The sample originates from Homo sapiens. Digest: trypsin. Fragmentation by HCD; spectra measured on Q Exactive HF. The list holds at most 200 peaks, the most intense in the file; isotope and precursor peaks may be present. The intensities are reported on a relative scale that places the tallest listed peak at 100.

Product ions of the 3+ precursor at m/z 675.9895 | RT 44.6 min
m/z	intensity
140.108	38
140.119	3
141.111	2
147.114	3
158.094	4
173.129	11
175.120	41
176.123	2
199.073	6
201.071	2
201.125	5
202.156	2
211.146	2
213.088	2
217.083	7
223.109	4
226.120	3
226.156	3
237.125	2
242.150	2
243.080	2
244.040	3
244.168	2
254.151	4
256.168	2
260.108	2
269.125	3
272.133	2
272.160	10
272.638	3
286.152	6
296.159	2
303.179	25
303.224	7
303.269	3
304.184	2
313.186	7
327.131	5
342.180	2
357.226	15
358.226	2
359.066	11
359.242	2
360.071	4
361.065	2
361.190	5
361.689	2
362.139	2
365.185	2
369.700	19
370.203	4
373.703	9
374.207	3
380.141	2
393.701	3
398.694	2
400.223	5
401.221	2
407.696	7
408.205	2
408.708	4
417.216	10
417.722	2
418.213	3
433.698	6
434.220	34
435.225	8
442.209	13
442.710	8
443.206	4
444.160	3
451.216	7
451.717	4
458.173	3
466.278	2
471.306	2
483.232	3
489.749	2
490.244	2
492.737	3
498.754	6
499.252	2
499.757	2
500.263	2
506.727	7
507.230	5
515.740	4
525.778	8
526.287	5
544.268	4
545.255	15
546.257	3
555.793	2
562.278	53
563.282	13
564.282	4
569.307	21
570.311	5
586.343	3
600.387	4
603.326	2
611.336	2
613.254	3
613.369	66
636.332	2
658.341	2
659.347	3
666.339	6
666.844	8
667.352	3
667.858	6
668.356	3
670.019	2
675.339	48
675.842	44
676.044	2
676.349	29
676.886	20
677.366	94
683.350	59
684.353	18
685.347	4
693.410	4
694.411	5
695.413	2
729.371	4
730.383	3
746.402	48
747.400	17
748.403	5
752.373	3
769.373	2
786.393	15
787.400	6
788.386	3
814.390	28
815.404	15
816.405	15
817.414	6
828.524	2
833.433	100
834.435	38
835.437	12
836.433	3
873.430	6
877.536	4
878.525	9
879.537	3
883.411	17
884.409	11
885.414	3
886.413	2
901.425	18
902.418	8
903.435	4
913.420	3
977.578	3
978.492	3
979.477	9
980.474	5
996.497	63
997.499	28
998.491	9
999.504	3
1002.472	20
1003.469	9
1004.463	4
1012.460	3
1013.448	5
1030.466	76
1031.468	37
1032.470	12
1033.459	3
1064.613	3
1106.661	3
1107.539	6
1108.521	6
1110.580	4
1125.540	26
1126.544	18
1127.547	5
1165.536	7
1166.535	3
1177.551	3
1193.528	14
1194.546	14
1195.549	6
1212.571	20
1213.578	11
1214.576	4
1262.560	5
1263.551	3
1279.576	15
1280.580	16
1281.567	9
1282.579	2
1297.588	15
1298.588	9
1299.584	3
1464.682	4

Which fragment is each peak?
175.120 y1, 303.179 y2, 434.220 y3, 562.278 y4, 746.402 y5, 373.703 y5^2, 833.433 y6, 417.216 y6^2, 996.497 y7, 498.754 y7^2, 1125.540 y8, 1212.571 y9, 913.420 y14^2, 201.125 b2, 357.226 b3, 569.307 b5, 683.350 b6, 342.180 b6^2, 814.390 b7, 407.696 b7^2, 901.425 b8, 451.216 b8^2, 1030.466 b9, 515.740 b9^2, 1193.528 b10, 1464.682 b12, 158.094 y1-NH3, 286.152 y2-NH3, 544.268 y4-H2O, 545.255 y4-NH3, 729.371 y5-NH3, 408.708 y6-NH3^2, 978.492 y7-H2O, 979.477 y7-NH3, 489.749 y7-H2O^2, 490.244 y7-NH3^2, 1107.539 y8-H2O, 1108.521 y8-NH3, 398.694 b7-H2O^2, 883.411 b8-H2O, 442.209 b8-H2O^2, 1012.460 b9-H2O, 1013.448 b9-NH3, 506.727 b9-H2O^2, 1262.560 b11-H2O, 173.129 a2, 786.393 a7, 873.430 a8, 1002.472 a9, 1165.536 a10, 199.073 int SE-H2O, 213.088 int PD, 217.083 int SE, 244.168 int SK(+56.03)-CO, 254.151 int SK(+56.03)-H2O, 260.108 int QM, 272.160 int SK(+56.03), 313.186 int K(+56.03)Q, 327.131 int PDN, 400.223 int SK(+56.03)Q, 435.225 int YSK(+56.03), 458.173 int PDNM, 483.232 int RPDN, 563.282 int YSK(+56.03)Q, 176.123 y1 13C, 304.184 y2 13C, 358.226 b3 13C, 374.207 y5^2 13C, 442.710 b8-H2O^2 13C, 451.717 b8^2 13C, 499.252 y7^2 13C, 499.757 y7^2 13C2, 507.230 b9-H2O^2 13C, 546.257 y4-NH3 13C, 564.282 int YSK(+56.03)Q 13C, 570.311 b5 13C, 684.353 b6 13C, 747.400 y5 13C, 748.403 y5 13C2, 787.400 a7 13C, 834.435 y6 13C, 835.437 y6 13C2, 836.433 y6 13C3, 884.409 b8-H2O 13C, 885.414 b8-H2O 13C2, 886.413 b8-H2O 13C3, 980.474 y7-NH3 13C, 997.499 y7 13C, 1003.469 a9 13C, 1031.468 b9 13C, 1032.470 b9 13C2, 1126.544 y8 13C, 1127.547 y8 13C2, 1166.535 a10 13C, 1213.578 y9 13C, 1214.576 y9 13C2

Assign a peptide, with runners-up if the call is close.
SIRPDNMSEYSK(+56.03)QMQR (good, 90%)